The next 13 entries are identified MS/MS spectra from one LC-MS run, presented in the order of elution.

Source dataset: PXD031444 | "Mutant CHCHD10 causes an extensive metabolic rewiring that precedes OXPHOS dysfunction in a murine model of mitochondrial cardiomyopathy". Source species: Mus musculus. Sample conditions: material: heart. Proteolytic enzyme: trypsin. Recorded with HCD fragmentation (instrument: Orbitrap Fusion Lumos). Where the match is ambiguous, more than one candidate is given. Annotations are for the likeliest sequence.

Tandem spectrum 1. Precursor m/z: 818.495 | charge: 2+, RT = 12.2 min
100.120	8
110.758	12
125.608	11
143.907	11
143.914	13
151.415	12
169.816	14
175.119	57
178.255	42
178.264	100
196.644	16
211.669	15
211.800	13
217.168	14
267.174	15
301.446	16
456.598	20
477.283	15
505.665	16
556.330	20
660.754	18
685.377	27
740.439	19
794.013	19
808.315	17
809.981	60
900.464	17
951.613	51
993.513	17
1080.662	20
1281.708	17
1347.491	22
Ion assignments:
  175.119 y1
  556.330 y4
  685.377 y5
  951.613 b3
  1080.662 b4
  809.981 p-NH3²⁺
Call: [TMTpro]-VK[TMTpro]DEPQRR
Estimated confidence: 0.90
Molecular formula: C58[13C]14H124N18[15N]4O20

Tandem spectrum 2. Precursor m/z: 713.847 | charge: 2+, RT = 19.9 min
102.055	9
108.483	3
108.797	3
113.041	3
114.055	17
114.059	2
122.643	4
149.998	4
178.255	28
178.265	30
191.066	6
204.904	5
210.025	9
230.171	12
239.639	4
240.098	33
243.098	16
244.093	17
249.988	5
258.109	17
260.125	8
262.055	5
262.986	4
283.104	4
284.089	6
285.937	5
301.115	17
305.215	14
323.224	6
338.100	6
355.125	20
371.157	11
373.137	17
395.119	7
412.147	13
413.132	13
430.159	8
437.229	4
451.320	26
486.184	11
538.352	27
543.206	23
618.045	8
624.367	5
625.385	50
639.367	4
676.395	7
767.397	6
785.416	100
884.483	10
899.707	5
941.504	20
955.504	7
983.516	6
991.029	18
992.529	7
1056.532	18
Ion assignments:
  451.320 y1
  538.352 y2
  625.385 y3
  785.416 y4
  884.483 y5
  941.504 y6
  1056.532 y7
  114.055 b1
  243.098 b2
  371.157 b3
  486.184 b4
  543.206 b5
  767.397 y4-H2O
  240.098 internal-EQ-H2O
  244.093 internal-QD
  258.109 internal-EQ
  301.115 internal-QDG
  355.125 internal-EQD-H2O
  373.137 internal-EQD
  430.159 internal-EQDG
  102.055 immonium E
  305.215 cleaved tag
Call: [Acetyl]-AEQDGVC[Carbamidomethyl]SSK[TMTpro]
Estimated confidence: 0.99
Molecular formula: C51[13C]7H96N14[15N]2O23S

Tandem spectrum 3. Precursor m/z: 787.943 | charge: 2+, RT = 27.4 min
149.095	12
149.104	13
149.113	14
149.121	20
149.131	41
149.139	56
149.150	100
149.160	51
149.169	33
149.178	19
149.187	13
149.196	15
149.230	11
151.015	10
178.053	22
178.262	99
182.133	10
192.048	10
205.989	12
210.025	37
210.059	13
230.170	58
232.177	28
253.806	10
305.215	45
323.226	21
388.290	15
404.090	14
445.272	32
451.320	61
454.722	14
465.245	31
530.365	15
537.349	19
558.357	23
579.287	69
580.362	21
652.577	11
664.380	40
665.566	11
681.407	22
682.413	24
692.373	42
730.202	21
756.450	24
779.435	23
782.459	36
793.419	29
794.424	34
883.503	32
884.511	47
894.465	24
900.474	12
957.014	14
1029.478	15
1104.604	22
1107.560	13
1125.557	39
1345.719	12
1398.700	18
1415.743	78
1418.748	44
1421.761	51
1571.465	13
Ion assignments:
  451.320 y1
  580.362 y2
  681.407 y3
  782.459 y4
  883.503 y5
  465.245 b1
  579.287 b2
  692.373 b3
  793.419 b4
  894.465 b5
  664.380 a3
  305.215 cleaved tag
Call: [TMTpro]-C[Carbamidomethyl]NITTTEK[TMTpro]
Estimated confidence: 0.99
Molecular formula: C54[13C]14H117N13[15N]4O22S

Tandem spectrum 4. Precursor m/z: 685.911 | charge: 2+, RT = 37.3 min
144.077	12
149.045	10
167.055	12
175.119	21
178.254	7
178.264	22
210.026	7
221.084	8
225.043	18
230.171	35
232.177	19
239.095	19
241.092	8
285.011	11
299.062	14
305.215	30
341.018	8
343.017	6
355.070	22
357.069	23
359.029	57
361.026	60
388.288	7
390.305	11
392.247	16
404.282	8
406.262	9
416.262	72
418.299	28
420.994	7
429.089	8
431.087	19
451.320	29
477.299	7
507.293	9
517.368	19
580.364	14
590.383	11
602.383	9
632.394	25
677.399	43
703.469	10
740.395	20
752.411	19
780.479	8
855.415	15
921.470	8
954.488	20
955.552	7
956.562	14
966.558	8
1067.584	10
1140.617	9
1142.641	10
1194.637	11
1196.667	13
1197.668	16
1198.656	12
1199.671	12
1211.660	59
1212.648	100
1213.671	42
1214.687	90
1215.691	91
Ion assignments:
  175.119 y1
  416.262 y4
  406.262 b1
  477.299 b2
  590.383 b3
  703.469 b4
  955.552 b6
  677.399 p-NH3²⁺
  305.215 cleaved tag
Call: [TMTpro]-TALIHDGLAR
Estimated confidence: 0.90
Molecular formula: C54[13C]7H104N16[15N]2O17

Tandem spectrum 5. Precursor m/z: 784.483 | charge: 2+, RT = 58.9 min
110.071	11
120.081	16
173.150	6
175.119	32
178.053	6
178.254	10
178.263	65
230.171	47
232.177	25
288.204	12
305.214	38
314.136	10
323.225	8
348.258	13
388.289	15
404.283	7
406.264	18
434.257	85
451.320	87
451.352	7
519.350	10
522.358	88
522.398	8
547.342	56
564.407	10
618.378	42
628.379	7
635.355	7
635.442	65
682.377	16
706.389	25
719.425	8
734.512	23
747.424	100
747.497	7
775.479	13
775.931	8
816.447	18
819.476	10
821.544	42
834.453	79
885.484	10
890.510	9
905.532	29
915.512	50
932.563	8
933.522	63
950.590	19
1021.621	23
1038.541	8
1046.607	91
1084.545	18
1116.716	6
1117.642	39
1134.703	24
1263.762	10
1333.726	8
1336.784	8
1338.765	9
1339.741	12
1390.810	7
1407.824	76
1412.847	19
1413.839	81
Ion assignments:
  451.320 y1
  522.358 y2
  635.442 y3
  734.512 y4
  821.544 y5
  950.590 y6
  1021.621 y7
  1134.703 y8
  434.257 b1
  547.342 b2
  618.378 b3
  747.424 b4
  834.453 b5
  933.522 b6
  1046.607 b7
  1117.642 b8
  816.447 b5-H2O
  915.512 b6-H2O
  406.264 a1
  519.350 a2
  719.425 a4
  905.532 a6
  775.479 p-H2O²⁺
  305.214 cleaved tag
Call: [TMTpro]-ELAESVIAK[TMTpro]
Estimated confidence: 0.99
Molecular formula: C58[13C]14H124N12[15N]4O21

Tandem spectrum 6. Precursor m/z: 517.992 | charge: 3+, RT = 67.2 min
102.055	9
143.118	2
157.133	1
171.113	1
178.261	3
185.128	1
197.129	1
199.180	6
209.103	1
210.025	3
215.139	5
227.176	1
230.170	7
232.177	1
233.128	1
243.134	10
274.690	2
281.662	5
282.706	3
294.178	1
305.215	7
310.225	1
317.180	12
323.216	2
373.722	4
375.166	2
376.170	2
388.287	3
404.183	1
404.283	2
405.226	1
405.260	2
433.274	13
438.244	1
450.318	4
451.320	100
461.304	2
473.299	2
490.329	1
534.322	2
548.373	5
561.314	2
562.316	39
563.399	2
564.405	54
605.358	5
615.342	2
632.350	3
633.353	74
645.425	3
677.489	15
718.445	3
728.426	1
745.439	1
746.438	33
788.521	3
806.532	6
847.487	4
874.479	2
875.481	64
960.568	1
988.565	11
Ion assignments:
  451.320 y1
  564.405 y2
  282.706 y2²⁺
  677.489 y3
  806.532 y4
  433.274 b1
  562.316 b2
  633.353 b3
  746.438 b4
  875.481 b5
  988.565 b6
  788.521 y4-H2O
  615.342 b3-H2O
  728.426 b4-H2O
  534.322 a2
  605.358 a3
  718.445 a4
  847.487 a5
  960.568 a6
  157.133 internal-AL-CO
  185.128 internal-AL
  199.180 internal-LI-CO
  215.139 internal-LE-CO
  227.176 internal-LI
  243.134 internal-LE
  102.055 immonium E
  305.215 cleaved tag
Call: [TMTpro]-QEALELIK[TMTpro]
Estimated confidence: 0.99
Molecular formula: C58[13C]14H124N12[15N]4O20

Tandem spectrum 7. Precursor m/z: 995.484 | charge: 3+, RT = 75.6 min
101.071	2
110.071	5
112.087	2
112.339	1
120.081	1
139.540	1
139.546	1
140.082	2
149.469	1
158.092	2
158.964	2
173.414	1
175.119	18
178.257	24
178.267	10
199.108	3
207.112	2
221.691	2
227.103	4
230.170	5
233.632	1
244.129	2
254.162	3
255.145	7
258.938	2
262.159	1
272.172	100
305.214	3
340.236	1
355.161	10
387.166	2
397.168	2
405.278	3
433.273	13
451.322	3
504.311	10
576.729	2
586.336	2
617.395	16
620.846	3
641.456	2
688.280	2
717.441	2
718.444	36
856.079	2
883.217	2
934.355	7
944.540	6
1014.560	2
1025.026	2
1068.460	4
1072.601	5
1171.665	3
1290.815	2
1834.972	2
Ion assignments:
  175.119 y1
  272.172 y2
  1068.460 y8
  433.273 b1
  504.311 b2
  617.395 b3
  718.444 b4
  944.540 b6
  1072.601 b7
  1171.665 b8
  158.092 y1-NH3
  254.162 y2-H2O
  255.145 y2-NH3
  405.278 a1
  199.108 internal-TP
  227.103 internal-PE
  355.161 internal-PEQ
  397.168 internal-HMQ
  101.071 immonium Q
  110.071 immonium H
  112.087 immonium R-NH3
  120.081 immonium F
  305.214 cleaved tag
Call: [TMTpro]-QALTPEQVSFC[Carbamidomethyl]TIHMQQYMDPR
Estimated confidence: 0.90
Molecular formula: C123[13C]7H203N33[15N]2O39S3

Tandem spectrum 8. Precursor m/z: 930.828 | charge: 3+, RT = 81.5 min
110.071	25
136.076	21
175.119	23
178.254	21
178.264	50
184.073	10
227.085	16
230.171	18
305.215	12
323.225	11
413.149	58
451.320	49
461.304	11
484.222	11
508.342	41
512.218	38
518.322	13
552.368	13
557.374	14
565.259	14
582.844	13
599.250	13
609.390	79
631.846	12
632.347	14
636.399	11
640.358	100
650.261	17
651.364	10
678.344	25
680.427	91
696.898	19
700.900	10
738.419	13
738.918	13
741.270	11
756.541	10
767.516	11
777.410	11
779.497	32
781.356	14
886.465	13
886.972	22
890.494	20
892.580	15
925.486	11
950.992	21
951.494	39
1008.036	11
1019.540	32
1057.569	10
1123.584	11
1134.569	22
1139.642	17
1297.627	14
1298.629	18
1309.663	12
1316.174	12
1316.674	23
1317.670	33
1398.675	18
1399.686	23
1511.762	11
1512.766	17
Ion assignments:
  175.119 y1
  565.259 y4
  678.344 y5
  777.410 y6
  890.494 y7
  1019.540 y8
  1134.569 y9
  1297.627 y10
  1398.675 y11
  1511.762 y12
  461.304 b5²⁺
  518.322 b6²⁺
  582.844 b7²⁺
  640.358 b8²⁺
  696.898 b9²⁺
  886.465 b12²⁺
  950.992 b13²⁺
  557.374 b2-NH3
  767.516 b4-NH3
  631.846 b8-NH3²⁺
  738.419 b10-H2O²⁺
  738.918 b10-NH3²⁺
  110.071 immonium H
  136.076 immonium Y
  305.215 cleaved tag
  632.347 b8-NH3²⁺ M+1
  886.972 b12²⁺ M+1
  951.494 b13²⁺ M+1
  1298.629 y10 M+1
  1399.686 y11 M+1
  1512.766 y12 M+1
Call: [TMTpro]-RIPIHNEDITYDELVLMMQR
Estimated confidence: 0.99
Molecular formula: C116[13C]7H201N31[15N]2O36S2

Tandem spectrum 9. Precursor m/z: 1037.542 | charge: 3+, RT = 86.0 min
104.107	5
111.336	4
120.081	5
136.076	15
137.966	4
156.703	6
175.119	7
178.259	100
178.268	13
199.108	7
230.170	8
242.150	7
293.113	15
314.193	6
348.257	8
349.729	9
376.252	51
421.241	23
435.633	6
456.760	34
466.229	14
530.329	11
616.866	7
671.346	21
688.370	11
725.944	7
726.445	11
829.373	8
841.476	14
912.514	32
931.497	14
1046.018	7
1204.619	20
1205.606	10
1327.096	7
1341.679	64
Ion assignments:
  175.119 y1
  688.370 y6
  931.497 y9
  376.252 b1
  530.329 b3
  726.445 b5
  841.476 b6
  912.514 b7
  1204.619 b9
  671.346 y6-NH3
  1341.679 y13-CH4SO
  348.257 a1
  466.229 internal-PGPVD
  120.081 immonium F
  136.076 immonium Y
Call: [TMTpro]-APGPVDAYEIQFIPM[Oxidation]TEGVSPPFTAR
Estimated confidence: 0.90
Molecular formula: C136[13C]7H217N31[15N]2O42S

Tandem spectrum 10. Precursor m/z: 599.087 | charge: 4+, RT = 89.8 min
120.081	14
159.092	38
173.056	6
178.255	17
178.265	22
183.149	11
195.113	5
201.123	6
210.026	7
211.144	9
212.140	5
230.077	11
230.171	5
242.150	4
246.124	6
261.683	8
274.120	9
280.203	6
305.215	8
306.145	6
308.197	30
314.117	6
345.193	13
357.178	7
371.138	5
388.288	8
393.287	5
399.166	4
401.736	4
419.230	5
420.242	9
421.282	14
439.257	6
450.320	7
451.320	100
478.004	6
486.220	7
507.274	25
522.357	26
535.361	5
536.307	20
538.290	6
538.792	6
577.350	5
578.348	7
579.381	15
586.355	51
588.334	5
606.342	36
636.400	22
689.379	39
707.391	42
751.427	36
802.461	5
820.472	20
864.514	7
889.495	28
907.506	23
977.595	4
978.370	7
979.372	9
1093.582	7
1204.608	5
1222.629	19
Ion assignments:
  451.320 y1
  522.357 y2
  261.683 y2²⁺
  579.381 y3
  636.400 y4
  751.427 y5
  864.514 y6
  977.595 y7
  586.355 y9²⁺
  420.242 b1
  507.274 b2
  606.342 b3
  707.391 b4
  820.472 b5
  907.506 b6
  1093.582 b7
  1222.629 b8
  577.350 y9-H2O²⁺
  588.334 b3-H2O
  689.379 b4-H2O
  802.461 b5-H2O
  889.495 b6-H2O
  1204.608 b8-H2O
  578.348 a3
  173.056 internal-DG
  183.149 internal-PL-CO
  195.113 internal-PP
  201.123 internal-VT
  211.144 internal-PL
  230.077 internal-DGG
  246.124 internal-SW-CO
  274.120 internal-SW
  308.197 internal-PPL
  421.282 internal-PPLI
  439.257 internal-PLID
  536.307 internal-PPLID
  159.092 immonium W
  305.215 cleaved tag
Call: [TMTpro]-DSVTLSWEPPLIDGGAK[TMTpro]
Estimated confidence: 0.99
Molecular formula: C96[13C]14H175N21[15N]4O33

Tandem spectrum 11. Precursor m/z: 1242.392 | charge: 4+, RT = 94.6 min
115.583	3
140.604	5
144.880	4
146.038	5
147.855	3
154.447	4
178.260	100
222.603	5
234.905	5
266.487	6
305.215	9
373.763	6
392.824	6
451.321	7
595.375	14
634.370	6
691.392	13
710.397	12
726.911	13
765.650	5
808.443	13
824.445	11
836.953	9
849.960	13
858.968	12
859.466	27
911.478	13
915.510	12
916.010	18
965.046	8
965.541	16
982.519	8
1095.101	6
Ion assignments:
  451.321 y1
  595.375 y3
  710.397 y4
  824.445 y5
  911.478 y6
  982.519 y7
  634.370 b5²⁺
  691.392 b6²⁺
  726.911 b7²⁺
  808.443 b8²⁺
  858.968 b9²⁺
  915.510 b10²⁺
  965.046 b11²⁺
  849.960 b9-H2O²⁺
  305.215 cleaved tag
  916.010 b10²⁺ M+1
  965.541 b11²⁺ M+1
Call: [TMTpro]-C[Carbamidomethyl]LK[TMTpro]EQNAYTLVIEAVK[TMTpro]TEDEGEYVC[Carbamidomethyl]EASNDSGK[TMTpro]
Estimated confidence: 0.90
Molecular formula: C189[13C]28H349N45[15N]8O73S2

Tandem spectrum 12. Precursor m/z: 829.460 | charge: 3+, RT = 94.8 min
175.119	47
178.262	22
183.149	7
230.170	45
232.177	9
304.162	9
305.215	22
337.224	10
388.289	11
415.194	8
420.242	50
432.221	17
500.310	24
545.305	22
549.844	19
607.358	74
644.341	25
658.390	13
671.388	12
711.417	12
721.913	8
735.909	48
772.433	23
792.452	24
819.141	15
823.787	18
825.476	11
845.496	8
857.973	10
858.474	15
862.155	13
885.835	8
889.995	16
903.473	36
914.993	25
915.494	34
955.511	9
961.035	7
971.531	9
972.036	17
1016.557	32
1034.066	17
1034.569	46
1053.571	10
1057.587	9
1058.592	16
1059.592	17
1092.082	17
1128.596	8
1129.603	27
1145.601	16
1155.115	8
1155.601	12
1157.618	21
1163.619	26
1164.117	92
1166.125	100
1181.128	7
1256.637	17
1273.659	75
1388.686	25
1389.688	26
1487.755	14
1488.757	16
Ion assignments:
  175.119 y1
  304.162 y2
  432.221 y3
  545.305 y4
  658.390 y5
  772.433 y6
  903.473 y7
  1016.557 y8
  1145.601 y9
  1273.659 y10
  1388.686 y11
  1487.755 y12
  1034.066 y14²⁺
  420.242 b1
  500.310 b3²⁺
  549.844 b4²⁺
  607.358 b5²⁺
  671.388 b6²⁺
  735.909 b7²⁺
  792.452 b8²⁺
  857.973 b9²⁺
  914.993 b10²⁺
  971.531 b11²⁺
  415.194 y3-NH3
  1256.637 y10-NH3
  823.787 p-NH3³⁺
  305.215 cleaved tag
  858.474 b9²⁺ M+1
  915.494 b10²⁺ M+1
  972.036 b11²⁺ M+1
  1389.688 y11 M+1
  1488.757 y12 M+1
Call: [TMTpro]-DFK[TMTpro]VDQEIMNIIQER
Estimated confidence: 0.99
Molecular formula: C97[13C]14H182N24[15N]4O33S

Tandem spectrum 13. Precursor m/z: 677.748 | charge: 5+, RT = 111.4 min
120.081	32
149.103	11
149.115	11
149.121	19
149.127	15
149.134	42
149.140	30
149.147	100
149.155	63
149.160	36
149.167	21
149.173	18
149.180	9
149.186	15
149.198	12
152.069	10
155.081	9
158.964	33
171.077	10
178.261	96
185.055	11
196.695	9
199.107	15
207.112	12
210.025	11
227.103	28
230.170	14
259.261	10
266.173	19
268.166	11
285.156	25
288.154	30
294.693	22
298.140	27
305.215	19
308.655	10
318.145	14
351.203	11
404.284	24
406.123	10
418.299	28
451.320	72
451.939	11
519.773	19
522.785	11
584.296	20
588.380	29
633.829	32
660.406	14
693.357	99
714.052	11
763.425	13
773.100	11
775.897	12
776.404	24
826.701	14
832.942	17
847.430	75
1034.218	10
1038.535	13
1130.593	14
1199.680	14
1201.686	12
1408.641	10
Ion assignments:
  451.320 y1
  588.380 y2
  294.693 y2²⁺
  1038.535 y6
  519.773 y6²⁺
  584.296 y7²⁺
  633.829 y8²⁺
  775.897 y11²⁺
  418.299 b1
  693.357 b3
  847.430 b5
  1130.593 b8-H2O
  268.166 internal-PGL
  285.156 internal-LGN
  298.140 internal-PEA
  120.081 immonium F
  305.215 cleaved tag
Call: [TMTpro]-IC[Carbamidomethyl]DPGLTSFEPEALGNLVEGMDFHK[TMTpro]
Estimated confidence: 0.90
Molecular formula: C138[13C]14H236N32[15N]4O46S2